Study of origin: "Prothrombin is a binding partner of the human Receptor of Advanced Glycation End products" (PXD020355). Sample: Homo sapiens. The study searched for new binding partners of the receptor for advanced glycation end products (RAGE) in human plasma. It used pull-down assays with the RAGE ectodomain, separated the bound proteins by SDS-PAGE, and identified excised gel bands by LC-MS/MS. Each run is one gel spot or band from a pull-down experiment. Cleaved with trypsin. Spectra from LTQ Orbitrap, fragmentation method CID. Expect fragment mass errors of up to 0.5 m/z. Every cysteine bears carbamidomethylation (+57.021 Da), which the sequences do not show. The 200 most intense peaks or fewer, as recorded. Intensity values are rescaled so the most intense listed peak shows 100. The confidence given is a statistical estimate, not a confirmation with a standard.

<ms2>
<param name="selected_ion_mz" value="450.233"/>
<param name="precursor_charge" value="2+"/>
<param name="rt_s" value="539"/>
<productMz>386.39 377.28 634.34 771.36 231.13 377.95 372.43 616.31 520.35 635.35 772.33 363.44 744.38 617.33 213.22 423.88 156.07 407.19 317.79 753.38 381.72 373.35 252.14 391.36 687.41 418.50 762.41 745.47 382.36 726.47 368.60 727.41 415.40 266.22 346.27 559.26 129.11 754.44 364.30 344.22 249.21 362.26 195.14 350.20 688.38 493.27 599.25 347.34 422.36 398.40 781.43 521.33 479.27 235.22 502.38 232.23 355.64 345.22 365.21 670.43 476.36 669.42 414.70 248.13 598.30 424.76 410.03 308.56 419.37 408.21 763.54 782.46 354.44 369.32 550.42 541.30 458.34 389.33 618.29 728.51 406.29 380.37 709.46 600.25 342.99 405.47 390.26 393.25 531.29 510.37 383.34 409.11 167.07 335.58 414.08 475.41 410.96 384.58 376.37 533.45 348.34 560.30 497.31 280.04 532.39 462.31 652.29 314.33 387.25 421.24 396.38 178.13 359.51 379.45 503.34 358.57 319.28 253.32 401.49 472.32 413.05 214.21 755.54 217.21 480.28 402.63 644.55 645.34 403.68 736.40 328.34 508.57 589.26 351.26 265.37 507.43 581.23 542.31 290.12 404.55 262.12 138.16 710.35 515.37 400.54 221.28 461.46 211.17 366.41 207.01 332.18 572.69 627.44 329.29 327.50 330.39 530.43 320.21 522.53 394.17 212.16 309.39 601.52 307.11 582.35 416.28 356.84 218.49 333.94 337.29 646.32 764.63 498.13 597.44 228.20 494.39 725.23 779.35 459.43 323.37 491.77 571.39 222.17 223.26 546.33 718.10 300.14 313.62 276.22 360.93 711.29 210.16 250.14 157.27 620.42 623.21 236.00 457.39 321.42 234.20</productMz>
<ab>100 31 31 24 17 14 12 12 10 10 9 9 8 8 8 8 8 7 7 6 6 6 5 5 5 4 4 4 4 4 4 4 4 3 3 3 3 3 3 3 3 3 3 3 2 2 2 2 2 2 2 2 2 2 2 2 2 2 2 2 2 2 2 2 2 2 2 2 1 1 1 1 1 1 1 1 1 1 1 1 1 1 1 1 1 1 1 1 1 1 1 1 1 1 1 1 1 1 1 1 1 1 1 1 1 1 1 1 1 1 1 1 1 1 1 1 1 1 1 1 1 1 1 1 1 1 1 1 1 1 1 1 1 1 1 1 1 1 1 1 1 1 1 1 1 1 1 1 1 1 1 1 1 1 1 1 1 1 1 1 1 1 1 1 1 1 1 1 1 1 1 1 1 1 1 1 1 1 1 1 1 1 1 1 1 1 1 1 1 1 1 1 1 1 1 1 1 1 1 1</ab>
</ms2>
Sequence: KHNLGHGH
P(correct): 0.99
PTMs: none
Theoretical neutral mass: 898.4522 Da
Explained intensity: 48%
Bonds covered: 7 of 7
Protein's organism: Homo sapiens
Specificity: one end was not made by the enzyme
What each peak is: 156.07 = y1, 195.14 = y2-H2O, 213.22 = y2, 249.21 = b2-NH3, 266.22 = b2, 350.20 = y3, 351.26 = y3 13C, 362.26 = b3-H2O, 386.39 = y7++, 407.19 = y4, 408.21 = y4 13C, 493.27 = b4, 494.39 = b4 13C, 520.35 = y5, 521.33 = y5 13C, 616.31 = y6-H2O, 634.34 = y6, 635.35 = y6 13C, 687.41 = b6, 688.38 = b6 13C, 726.47 = b7-H2O, 744.38 = b7, 745.47 = b7 13C, 753.38 = y7-H2O, 771.36 = y7, 772.33 = y7 13C